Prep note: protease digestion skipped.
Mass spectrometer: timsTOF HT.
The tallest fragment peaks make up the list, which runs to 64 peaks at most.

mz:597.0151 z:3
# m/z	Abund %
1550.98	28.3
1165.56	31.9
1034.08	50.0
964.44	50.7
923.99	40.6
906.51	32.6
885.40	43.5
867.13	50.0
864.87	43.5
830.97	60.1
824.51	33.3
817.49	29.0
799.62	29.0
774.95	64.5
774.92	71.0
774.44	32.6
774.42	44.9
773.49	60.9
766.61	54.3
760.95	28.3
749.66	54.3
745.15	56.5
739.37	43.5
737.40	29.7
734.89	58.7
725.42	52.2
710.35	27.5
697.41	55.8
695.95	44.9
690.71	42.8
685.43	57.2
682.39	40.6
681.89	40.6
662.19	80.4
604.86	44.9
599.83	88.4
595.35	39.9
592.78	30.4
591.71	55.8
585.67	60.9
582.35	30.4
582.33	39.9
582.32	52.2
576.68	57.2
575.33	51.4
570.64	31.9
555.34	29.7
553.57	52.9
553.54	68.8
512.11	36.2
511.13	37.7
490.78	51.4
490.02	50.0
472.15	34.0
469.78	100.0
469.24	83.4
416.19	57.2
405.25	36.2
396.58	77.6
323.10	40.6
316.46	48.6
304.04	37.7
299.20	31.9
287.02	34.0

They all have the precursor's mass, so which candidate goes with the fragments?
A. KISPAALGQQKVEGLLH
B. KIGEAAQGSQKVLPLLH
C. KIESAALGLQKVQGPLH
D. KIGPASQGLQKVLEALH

It's D: KIGPASQGLQKVLEALH. A count of matched b and y ions gives 5 for A, 5 for B, 6 for C and 11 for D.

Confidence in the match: 99%
Fragment matches:
469.24,y4
582.33,y5 +L
405.25,y7++ +KV
774.44,y15++
830.97,y16++ +I
299.20,b3 +KIG
682.39,b7
490.78,b10++ +GLQ
725.42,b14++
760.95,b15++ +A
817.49,b16++ +L
737.40,y14-NH3++
595.35,b12-H2O++